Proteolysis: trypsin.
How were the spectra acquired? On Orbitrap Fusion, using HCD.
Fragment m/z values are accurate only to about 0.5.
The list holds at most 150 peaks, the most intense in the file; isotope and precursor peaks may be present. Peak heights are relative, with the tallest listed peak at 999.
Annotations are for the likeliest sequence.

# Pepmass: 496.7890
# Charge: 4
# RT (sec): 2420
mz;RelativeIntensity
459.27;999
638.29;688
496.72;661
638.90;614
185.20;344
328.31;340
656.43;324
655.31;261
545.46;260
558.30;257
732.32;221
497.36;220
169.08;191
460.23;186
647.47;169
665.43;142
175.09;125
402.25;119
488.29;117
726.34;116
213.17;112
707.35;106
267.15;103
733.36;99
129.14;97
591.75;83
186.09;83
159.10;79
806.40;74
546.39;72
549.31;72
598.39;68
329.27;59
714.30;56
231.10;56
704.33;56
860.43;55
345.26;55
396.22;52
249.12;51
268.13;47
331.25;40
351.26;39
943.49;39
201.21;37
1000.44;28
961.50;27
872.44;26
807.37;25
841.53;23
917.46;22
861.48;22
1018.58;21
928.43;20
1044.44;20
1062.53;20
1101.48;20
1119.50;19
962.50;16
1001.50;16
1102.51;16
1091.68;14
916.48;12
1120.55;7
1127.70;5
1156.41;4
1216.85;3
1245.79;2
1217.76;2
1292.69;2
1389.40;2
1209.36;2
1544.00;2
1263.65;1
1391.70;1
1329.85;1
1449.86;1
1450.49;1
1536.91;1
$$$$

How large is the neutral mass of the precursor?
Applying (m/z − 1.00728) × 4 yields 1983.127 Da.

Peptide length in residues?
The peptide has 19 residues.

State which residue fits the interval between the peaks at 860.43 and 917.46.
Difference 57.03, in line with glycine (G) (residue mass 57.02).

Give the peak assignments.
175.09: y1 +R
345.26: y3 +GI
402.25: y4 +G
459.27: y5 +G
558.30: y6 +V
655.31: y7 +P
328.31: y7^2+
732.32: b6
860.43: b7 +K
917.46: b8 +G
1127.70: b10 +PL
665.43: b12^2+ +TT
638.29: y7-NH3
656.43: b12-H2O^2+
460.23: y5 isotope
733.36: b6 isotope
861.48: b7 isotope

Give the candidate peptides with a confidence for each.
EYRVAIKGPLTTPVGGGIR
Probability: 99%
Next best: none close

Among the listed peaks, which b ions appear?
b6, b7, b8, b10 and b12.

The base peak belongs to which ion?
Ion y5 is the peak at m/z 459.27: the last 5 residues (GGGIR), charge 1+.

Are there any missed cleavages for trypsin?
The peptide has 2, after R3 and K7.

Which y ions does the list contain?
y1, y3, y4, y5, y6 and y7.